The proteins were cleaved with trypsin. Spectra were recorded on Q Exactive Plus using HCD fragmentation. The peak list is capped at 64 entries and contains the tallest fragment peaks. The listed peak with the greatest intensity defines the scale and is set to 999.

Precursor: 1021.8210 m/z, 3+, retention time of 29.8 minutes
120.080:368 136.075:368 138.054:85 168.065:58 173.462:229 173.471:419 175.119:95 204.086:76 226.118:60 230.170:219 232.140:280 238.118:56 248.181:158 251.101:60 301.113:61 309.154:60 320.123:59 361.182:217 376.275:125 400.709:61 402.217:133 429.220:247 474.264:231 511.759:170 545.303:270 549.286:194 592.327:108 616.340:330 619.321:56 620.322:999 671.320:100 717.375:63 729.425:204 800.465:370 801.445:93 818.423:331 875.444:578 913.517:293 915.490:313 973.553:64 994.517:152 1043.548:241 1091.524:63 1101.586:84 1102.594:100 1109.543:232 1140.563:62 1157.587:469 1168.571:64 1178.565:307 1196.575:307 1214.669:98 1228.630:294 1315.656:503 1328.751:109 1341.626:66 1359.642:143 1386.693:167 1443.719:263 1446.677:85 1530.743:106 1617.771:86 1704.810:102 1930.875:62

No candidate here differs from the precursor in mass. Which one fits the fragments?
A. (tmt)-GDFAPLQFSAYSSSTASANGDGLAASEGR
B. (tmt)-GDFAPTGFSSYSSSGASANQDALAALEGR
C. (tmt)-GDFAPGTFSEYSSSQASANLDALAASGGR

Selected: B, (tmt)-GDFAPTGFSSYSSSGASANQDALAALEGR.

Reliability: 0.99
Interpreted peaks: b(4) at 620.32, b(7) at 875.44, y(13) at 1315.66, y(11) at 1157.59, y(8) at 800.47, imm F at 120.08, imm Y at 136.08, b(6) at 818.42, y(6) at 616.34, y(9) at 915.49, b(10)-H2O at 1178.57, b(10) at 1196.58, y(12) at 1228.63, y(2) at 232.14, y(5) at 545.30, y(15) at 1443.72, y(10) at 1043.55, b(9) at 1109.54, y(4) at 474.26, cleaved tag at 230.17, y(3) at 361.18, y(7) at 729.43, b(3) at 549.29, y(14) at 1386.69, b(11) at 1359.64, b(2) at 402.22, a(4) at 592.33, y(16) at 1530.74, y(18) at 1704.81, y(1) at 175.12, y(17) at 1617.77, b(12) at 1446.68, b(11)-H2O at 1341.63, b(5) at 717.38, b(9)-H2O at 1091.52, y(11)-NH3 at 1140.56, internal-SY at 251.10